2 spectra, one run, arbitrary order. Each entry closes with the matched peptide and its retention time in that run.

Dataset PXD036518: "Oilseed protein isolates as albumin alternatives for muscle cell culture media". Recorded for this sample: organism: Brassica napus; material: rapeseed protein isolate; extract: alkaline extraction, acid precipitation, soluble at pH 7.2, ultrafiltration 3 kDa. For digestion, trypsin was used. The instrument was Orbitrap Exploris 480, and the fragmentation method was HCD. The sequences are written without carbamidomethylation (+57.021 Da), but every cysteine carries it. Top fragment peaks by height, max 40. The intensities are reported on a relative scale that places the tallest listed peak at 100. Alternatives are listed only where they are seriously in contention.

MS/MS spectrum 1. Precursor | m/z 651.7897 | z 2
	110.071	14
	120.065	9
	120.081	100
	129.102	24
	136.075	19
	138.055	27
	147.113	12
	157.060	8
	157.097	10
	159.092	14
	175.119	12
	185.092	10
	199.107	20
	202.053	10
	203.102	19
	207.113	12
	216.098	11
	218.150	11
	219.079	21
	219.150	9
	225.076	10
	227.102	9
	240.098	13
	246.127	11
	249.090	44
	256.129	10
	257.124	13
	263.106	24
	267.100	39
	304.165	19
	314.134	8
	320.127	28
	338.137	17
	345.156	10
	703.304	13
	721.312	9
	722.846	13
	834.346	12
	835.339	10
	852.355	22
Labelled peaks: 120.065 [y1], 267.100 [y2], 338.137 [y3], 721.312 [b6], 852.355 [b7], 203.102 [y2-CH4SO], 249.090 [y2-H2O], 320.127 [y3-H2O], 345.156 [b3-H2O], 703.304 [b6-H2O], 834.346 [b7-H2O], 207.113 [a2], 216.098 [int SQ], 219.079 [int AM(ox)], 257.124 [int QQ], 120.081 [immonium F]
Ranking:
1. FSQQETMLAM(ox)T | 0.99
RT: 48.1 min

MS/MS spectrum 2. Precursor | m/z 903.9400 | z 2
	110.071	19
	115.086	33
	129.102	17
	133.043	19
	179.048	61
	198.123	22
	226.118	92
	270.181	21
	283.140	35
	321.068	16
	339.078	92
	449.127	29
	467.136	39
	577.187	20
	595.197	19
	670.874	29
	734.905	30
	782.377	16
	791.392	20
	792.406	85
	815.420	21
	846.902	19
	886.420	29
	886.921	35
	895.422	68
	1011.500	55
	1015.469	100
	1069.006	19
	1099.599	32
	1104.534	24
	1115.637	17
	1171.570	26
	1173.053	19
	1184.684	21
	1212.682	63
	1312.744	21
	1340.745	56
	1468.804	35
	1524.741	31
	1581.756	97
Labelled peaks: 179.048 [y1], 339.078 [y2], 467.136 [y3], 595.197 [y4], 1015.469 [y8], 1171.570 [y9], 1524.741 [y12], 1581.756 [y13], 791.392 [y13²⁺], 226.118 [b2], 283.140 [b3], 792.406 [b7], 1099.599 [b10], 1212.682 [b11], 1340.745 [b12], 670.874 [b12²⁺], 1468.804 [b13], 734.905 [b13²⁺], 321.068 [y2-H2O], 449.127 [y3-H2O], 577.187 [y4-H2O], 846.902 [y14-NH3²⁺], 198.123 [a2], 1184.684 [a11], 1312.744 [a12], 895.422 [p-NH3²⁺], 133.043 [immonium C(cam)]
Ranking:
1. PQGPQQRPPLLQQCC | 0.99
RT: 40.9 min